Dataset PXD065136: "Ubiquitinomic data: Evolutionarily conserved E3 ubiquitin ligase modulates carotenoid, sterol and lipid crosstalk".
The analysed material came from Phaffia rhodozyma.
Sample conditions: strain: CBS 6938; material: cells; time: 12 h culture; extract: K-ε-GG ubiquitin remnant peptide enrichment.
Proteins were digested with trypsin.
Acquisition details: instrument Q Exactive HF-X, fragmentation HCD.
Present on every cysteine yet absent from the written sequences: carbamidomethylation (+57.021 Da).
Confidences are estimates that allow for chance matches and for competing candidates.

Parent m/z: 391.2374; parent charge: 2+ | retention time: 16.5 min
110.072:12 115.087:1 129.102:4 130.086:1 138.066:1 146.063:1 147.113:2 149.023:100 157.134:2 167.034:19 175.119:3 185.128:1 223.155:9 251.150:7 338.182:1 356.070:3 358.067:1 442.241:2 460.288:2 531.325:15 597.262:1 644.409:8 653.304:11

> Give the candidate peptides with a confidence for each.
HLALATR
Match confidence: 99%

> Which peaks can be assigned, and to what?
y1+ = 175.119, y4+ = 460.288, y5+ = 531.325, y6+ = 644.409, b2+ = 251.150, a2+ = 223.155, Imm-H = 110.072